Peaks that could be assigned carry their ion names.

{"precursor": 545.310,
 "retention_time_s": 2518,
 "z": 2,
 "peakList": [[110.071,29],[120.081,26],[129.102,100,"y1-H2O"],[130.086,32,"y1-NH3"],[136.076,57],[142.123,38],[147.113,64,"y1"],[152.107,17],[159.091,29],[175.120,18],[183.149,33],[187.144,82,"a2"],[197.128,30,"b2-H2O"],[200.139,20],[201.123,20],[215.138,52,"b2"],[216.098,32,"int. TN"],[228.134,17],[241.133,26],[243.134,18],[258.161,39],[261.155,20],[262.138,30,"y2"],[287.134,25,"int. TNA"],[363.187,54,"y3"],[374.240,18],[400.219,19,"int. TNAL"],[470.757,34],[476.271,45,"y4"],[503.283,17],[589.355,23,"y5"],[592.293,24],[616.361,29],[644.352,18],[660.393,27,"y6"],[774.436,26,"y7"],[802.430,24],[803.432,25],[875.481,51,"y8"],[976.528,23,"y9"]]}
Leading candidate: LTTNALLTDK
Assignment confidence: confident
Alternative assignments: -
Modified residues: none
Molecular formula: C47H84N12O17
Monoisotopic mass: 1088.6077 Da
Backbone bonds with an ion: 9 of 9
Protein's organism: Drosophila melanogaster
Neutral mass: 1088.605 Da

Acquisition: Species sampled: Drosophila melanogaster. Digest: trypsin. Instrument: Q Exactive (fragmentation by HCD).